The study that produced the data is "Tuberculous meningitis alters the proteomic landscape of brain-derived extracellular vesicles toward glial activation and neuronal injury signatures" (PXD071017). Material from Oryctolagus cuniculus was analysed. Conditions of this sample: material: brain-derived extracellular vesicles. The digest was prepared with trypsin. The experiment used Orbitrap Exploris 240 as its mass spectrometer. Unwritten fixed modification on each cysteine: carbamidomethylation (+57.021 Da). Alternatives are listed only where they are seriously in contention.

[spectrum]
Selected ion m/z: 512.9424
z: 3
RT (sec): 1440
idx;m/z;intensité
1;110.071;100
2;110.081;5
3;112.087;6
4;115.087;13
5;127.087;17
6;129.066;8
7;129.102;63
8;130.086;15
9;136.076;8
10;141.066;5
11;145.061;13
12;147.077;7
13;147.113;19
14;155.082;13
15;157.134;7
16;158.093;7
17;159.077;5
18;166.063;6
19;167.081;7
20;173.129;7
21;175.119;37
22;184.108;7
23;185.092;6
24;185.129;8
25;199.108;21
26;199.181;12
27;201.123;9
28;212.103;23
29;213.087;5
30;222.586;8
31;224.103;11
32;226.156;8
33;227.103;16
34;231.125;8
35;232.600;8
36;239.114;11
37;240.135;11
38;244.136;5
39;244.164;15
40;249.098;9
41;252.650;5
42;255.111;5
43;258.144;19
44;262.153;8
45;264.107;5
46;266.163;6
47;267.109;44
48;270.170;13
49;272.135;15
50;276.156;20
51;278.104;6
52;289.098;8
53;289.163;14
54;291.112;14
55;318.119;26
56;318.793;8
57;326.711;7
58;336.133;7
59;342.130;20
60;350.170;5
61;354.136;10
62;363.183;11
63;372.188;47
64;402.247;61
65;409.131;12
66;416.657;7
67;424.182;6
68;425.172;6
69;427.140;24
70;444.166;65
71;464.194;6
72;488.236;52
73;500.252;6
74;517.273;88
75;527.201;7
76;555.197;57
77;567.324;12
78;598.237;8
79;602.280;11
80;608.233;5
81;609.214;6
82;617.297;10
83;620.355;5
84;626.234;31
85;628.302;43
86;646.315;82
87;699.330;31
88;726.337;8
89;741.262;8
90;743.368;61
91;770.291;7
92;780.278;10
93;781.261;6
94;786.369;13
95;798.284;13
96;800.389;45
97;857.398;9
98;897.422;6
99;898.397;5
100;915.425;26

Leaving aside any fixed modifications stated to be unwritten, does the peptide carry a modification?
The answer is no.

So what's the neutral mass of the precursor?
1535.805 Da = 3 × (m/z − 1.00728).

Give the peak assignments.
  110.071 imm. H
  129.102 y1-H2O
  130.086 y1-NH3
  147.113 y1
  258.144 y2-H2O
  266.163 b2
  276.156 y2
  350.170 y6²⁺
  488.236 y4
  567.324 b5
  602.280 y5
  699.330 y6
  786.369 y7
  857.398 y8

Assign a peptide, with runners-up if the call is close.
KHSTILASPNPDEK
Reliability: highly likely

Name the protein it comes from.
Syntaxin-1A (STX1A, G1TDF1), residues 85 to 98.